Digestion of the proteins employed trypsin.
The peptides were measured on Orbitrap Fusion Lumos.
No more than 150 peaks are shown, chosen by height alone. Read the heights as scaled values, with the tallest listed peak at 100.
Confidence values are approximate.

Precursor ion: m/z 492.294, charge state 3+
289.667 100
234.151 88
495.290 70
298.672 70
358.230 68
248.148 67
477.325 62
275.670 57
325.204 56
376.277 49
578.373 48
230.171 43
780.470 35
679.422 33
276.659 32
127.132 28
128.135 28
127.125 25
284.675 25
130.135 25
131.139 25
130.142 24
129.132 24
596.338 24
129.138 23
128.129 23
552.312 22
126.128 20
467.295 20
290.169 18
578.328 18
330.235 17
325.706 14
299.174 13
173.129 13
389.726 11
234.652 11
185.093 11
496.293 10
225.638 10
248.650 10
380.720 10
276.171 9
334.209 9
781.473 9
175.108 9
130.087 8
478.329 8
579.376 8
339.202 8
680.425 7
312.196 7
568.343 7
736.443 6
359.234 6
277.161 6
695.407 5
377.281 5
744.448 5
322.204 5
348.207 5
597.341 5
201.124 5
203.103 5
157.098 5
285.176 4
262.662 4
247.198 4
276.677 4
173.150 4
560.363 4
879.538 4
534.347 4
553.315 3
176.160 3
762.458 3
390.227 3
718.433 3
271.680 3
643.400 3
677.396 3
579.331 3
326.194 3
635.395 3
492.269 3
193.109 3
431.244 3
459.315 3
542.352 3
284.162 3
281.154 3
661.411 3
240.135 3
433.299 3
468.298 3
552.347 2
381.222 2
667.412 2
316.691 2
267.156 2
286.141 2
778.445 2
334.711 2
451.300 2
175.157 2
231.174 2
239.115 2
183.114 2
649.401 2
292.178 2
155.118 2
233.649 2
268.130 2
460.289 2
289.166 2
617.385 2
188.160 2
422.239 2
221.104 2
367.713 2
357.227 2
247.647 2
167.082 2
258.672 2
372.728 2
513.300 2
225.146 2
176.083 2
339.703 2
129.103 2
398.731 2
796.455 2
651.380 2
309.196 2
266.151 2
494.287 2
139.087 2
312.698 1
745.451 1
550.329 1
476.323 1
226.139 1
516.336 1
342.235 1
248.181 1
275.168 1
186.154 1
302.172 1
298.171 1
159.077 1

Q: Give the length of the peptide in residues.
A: It has 9 residues.

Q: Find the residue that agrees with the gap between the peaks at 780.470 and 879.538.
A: Observed 99.068, residue mass 99.068, matched to valine (V).

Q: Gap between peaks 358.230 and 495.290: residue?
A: Subtraction gives 137.060, which matches the residue mass of histidine (H) (137.059).

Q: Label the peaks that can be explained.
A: 376.28: y1 +K(+229.16), 477.33: y2 +T, 578.37: y3 +T, 679.42: y4 +T, 780.47: y5 +T, 879.54: y6 +V, 358.23: b1 +(+229.16)-Q, 495.29: b2 +H, 248.15: b2 2+, 596.34: b3 +T, 298.67: b3 2+, 695.41: b4 +V, 348.21: b4 2+, 796.46: b5 +T, 398.73: b5 2+, 459.32: y2-H2O, 560.36: y3-H2O, 661.41: y4-H2O, 762.46: y5-H2O, 578.33: b3-H2O, 289.67: b3-H2O 2+, 677.40: b4-H2O, 339.20: b4-H2O 2+, 778.45: b5-H2O, 389.73: b5-H2O 2+, 330.24: a1, 467.30: a2, 568.34: a3, 667.41: a4, 173.13: int TV-CO, 175.11: int TT-CO, 183.11: int TV-H2O, 185.09: int TT-H2O, 201.12: int TV, 203.10: int TT, 221.10: int HT-H2O, 239.12: int HT, 284.16: int TVT-H2O, 302.17: int TVT, 230.17: whole tag, 126.13: reporter ion, 127.13: reporter ion, 127.13: reporter ion, 128.13: reporter ion, 128.14: reporter ion, 129.13: reporter ion, 129.14: reporter ion, 130.14: reporter ion, 130.14: reporter ion, 131.14: reporter ion, 231.17: whole tag isotope, 248.65: b2 2+ isotope, 290.17: b3-H2O 2+ isotope, 299.17: b3 2+ isotope, 339.70: b4-H2O 2+ isotope, 359.23: b1 isotope, 377.28: y1 isotope, 390.23: b5-H2O 2+ isotope, 468.30: a2 isotope, 478.33: y2 isotope, 496.29: b2 isotope, 579.33: b3-H2O isotope, 579.38: y3 isotope, 597.34: b3 isotope, 680.43: y4 isotope, 781.47: y5 isotope

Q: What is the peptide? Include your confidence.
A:
1. (+229.16)-QHTVTTTTK(+229.16), probability 0.99

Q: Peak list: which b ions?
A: b1, b2, b3, b4 and b5.